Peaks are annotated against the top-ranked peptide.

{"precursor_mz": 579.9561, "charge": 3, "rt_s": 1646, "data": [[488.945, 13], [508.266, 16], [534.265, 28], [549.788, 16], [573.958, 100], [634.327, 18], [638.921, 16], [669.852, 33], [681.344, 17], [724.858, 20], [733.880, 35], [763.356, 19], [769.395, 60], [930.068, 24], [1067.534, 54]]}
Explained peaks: 534.265: y4, 1067.534: y8, 733.880: y12²⁺, 769.395: y13²⁺, 724.858: y12-H2O²⁺, 573.958: precursor-H2O³⁺
Ranked matches:
1) EAAEAAKEFEKQMQK (very likely)
Monoisotopic mass: 1736.8403 Da | Mass error: +3.5 ppm | Share of listed intensity explained: 63% | Bond coverage: 4 of 14 | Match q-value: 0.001 | Measured neutral mass: 1736.846 Da

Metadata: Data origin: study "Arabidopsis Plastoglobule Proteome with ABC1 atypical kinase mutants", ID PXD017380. Sampled organism(s): Arabidopsis thaliana. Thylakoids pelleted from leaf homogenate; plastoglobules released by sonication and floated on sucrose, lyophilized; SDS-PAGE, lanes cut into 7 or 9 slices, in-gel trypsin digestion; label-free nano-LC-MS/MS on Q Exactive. Recorded for this sample: strain: Col-0; time: 2.5 weeks growth; medium: soil, 16 hour photoperiod. Peptides were produced with trypsin as the protease. Run on Q Exactive.